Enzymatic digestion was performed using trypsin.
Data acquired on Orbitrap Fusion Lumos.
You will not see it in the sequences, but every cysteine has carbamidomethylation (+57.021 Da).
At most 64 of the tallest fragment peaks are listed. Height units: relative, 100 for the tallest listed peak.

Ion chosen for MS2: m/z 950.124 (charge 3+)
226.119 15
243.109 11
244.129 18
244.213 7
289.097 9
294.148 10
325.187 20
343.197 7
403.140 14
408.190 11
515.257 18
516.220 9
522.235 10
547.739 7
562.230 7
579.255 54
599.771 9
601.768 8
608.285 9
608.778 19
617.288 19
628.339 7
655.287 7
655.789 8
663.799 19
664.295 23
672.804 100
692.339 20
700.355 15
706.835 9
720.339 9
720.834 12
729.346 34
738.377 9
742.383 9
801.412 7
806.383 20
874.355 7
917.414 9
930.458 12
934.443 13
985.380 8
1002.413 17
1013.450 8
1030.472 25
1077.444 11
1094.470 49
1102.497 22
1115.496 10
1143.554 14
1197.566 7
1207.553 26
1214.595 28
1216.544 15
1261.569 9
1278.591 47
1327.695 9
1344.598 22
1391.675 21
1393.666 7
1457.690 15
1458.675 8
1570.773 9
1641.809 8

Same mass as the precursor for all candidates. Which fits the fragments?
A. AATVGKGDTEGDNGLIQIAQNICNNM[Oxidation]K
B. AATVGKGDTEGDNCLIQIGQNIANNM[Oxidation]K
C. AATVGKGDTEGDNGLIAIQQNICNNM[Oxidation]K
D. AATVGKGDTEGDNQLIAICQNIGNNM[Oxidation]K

D, AATVGKGDTEGDNQLIAICQNIGNNM[Oxidation]K.

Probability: 99%
Annotation: 672.804 (b(14)^2+) | 579.255 (y(5)) | 1094.470 (y(9)) | 1278.591 (y(11)) | 729.346 (b(15)^2+) | 1214.595 (y(11)-64) | 1207.553 (y(10)) | 1030.472 (y(9)-64) | 664.295 (b(14)-17^2+) | 1102.497 (b(12)) | 1344.598 (b(14)) | 1391.675 (y(12)) | 692.339 (y(6)) | 325.187 (b(4)-18) | 806.383 (y(7)) | 663.799 (b(14)-18^2+) | 608.778 (b(13)^2+) | 515.257 (y(5)-64) | 244.129 (b(3)) | 1457.690 (b(15)) | 226.119 (b(3)-18) | 1216.544 (b(13)) | 1143.554 (y(10)-64) | 403.140 (internal-CQN) | 934.443 (y(8)) | 930.458 (b(10)) | 720.834 (b(15)-17^2+) | 243.109 (internal-NQ) | 1077.444 (y(9)-17) | 408.190 (y(3)) | 522.235 (y(4)) | 294.148 (y(2)) | 917.414 (y(8)-17) | 516.220 (internal-ICQN) | 289.097 (internal-CQ) | 599.771 (b(13)-18^2+) | 742.383 (y(7)-64) | 1570.773 (b(16)) | 1261.569 (y(11)-17) | 720.339 (b(15)-18^2+) | 1641.809 (b(17)) | 801.412 (b(9)) | 547.739 (y(9)^2+) | 628.339 (y(6)-64) | 343.197 (b(4)) | 562.230 (y(5)-17)